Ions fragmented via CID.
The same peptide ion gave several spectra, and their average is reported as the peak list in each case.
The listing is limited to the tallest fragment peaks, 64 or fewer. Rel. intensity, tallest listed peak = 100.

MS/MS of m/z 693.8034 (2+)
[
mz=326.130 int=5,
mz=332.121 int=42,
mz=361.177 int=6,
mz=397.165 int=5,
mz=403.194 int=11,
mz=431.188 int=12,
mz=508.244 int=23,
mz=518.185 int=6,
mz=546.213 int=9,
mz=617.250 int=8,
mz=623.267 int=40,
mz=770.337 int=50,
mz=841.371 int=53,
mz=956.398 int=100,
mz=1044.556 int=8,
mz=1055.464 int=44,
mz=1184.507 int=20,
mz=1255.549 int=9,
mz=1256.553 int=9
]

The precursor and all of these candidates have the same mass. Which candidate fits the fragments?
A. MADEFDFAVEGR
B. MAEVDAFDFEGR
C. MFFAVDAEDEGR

Candidate B, MAEVDAFDFEGR. Matched b and y ions: 3 for A, 13 for B and 2 for C.

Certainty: 99%
Peak annotations:
ion	m/z
b3	332.12
y3	361.18
a4	403.19
b4	431.19
y4	508.24
b5	546.21
b6	617.25
y5	623.27
y6	770.34
y7	841.37
y8	956.40
y9	1055.46
y10	1184.51
y11	1255.55
y11 iso1	1256.55